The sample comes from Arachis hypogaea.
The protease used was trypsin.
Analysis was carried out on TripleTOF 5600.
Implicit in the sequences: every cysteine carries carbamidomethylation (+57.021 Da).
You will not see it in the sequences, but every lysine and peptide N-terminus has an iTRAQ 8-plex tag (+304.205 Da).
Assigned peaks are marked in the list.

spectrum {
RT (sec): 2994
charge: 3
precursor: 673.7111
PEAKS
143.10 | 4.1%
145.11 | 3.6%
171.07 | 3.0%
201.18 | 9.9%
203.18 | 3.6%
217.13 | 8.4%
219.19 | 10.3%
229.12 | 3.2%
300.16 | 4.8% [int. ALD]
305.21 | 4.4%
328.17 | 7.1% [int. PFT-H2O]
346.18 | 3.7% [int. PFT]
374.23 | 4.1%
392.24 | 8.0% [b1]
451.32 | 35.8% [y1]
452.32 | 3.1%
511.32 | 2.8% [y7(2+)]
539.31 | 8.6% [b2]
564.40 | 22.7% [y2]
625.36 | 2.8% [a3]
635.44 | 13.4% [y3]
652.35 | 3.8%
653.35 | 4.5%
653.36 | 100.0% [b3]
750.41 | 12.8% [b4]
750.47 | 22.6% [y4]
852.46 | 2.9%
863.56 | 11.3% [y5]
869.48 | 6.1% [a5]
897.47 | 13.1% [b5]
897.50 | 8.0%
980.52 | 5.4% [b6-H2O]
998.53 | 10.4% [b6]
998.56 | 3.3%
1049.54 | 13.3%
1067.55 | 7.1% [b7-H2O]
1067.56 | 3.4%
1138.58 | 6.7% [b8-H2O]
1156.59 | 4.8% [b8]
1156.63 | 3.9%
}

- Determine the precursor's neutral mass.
  The neutral mass is 2018.111 Da, from (m/z − 1.00728) × 3.

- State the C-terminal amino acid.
  Residue: lysine (K).

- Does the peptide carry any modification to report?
  No modifications to list.

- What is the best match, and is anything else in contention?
  SFNPFTSALDALK
Certainty: 99%

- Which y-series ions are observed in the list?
  y1, y2, y3, y4, y5 and y7.

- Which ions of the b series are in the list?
  b1, b2, b3, b4, b5, b6 and b8.